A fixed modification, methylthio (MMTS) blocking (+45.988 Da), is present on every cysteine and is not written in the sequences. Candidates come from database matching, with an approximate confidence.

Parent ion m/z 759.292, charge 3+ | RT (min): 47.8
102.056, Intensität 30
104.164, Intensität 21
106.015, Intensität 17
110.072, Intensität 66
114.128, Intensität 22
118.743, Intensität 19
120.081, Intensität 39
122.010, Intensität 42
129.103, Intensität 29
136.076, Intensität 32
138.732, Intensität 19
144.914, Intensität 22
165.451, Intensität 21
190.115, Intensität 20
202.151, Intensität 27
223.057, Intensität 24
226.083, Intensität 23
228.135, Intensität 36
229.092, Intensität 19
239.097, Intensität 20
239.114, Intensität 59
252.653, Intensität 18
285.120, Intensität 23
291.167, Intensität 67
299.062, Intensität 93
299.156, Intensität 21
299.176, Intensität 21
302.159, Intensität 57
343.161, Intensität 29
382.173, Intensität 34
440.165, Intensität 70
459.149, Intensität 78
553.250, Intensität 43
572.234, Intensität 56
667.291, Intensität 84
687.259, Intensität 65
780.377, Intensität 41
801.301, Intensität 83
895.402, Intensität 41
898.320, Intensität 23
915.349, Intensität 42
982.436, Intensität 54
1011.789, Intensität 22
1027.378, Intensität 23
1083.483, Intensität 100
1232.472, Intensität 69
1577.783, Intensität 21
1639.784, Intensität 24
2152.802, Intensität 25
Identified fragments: {"y(3) +GSK": 291.167, "y(4) +C": 440.165, "y(5) +L": 553.250, "y(6) +N": 667.291, "y(7) +I": 780.377, "y(8) +D": 895.402, "y(9) +S": 982.436, "y(10) +T": 1083.483, "y(11) +C": 1232.472, "b(2) +HT": 239.114, "b(4) +AC": 459.149, "b(5) +I": 572.234, "b(6) +D": 687.259, "b(7) +N": 801.301, "b(8) +N": 915.349, "y(1)-H2O": 129.103, "b(8)-NH3": 898.320, "int(IN)": 228.135, "int(NN)": 229.092, "int(IDN)": 343.161, "E immonium": 102.056, "H immonium": 110.072}
Peptide: HTACIDNNECTSDINLCGSK 0.99
PTMs: only the fixed ones; Theoretical neutral mass: 2274.8506 Da; Observed mass: 2274.854 Da; Peptide ends: one end was not made by the enzyme

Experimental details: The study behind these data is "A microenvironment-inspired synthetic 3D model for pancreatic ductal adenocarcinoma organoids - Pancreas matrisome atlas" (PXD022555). This one is from Mus musculus. Atlas of the normal mouse pancreas matrisome, built to inform a synthetic 3D matrix for pancreatic ductal adenocarcinoma organoids. Extracellular matrix proteins from normal pancreata of 10 C57BL/6 mice were profiled by label-free LC-MS/MS. The sample: strain: C57BL/6; material: pancreas; health: normal; extract: extracellular matrix proteins. The peptides come from proteins digested with trypsin. Spectrometer: Q Exactive HF-X.